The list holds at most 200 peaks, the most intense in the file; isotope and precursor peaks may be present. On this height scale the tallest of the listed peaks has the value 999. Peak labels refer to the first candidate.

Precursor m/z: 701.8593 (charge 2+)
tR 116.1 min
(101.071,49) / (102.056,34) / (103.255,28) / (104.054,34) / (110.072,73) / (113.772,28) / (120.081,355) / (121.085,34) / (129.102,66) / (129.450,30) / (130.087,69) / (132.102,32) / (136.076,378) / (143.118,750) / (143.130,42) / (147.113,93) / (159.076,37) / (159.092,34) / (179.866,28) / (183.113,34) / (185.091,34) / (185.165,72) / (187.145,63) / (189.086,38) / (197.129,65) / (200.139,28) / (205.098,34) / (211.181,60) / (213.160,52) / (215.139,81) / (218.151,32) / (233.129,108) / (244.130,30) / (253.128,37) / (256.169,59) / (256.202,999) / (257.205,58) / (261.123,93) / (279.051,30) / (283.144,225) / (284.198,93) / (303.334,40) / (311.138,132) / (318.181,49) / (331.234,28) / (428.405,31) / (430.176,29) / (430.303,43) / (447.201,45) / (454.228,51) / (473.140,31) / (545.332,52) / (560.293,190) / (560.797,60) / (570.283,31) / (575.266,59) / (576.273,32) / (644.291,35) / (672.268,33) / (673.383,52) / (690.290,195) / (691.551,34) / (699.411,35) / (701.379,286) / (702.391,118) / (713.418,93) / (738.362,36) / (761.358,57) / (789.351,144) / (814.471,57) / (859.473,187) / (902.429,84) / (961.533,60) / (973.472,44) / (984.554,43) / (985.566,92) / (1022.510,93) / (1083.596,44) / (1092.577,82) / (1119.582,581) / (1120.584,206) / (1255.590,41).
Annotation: 147.113 (y1 +K), 713.418 (y6), 814.471 (y7 +T), 961.533 (y8 +F), 1092.577 (y9 +M), 311.138 (b2 +FY), 690.290 (b5 +MFT), 129.102 (y1-18), 130.087 (y1-17), 283.144 (a2), 454.228 (int(PENL)), 102.056 (immonium E), 104.054 (immonium M), 120.081 (immonium F), 136.076 (immonium Y), 121.085 (immonium F M+1)
Sequences that fit:
1. FYMFTPENLIK	moderate, 75%
2. none of these	very low, 25%

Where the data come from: Peptides were produced with trypsin as the protease. The peptide ions were fragmented by HCD.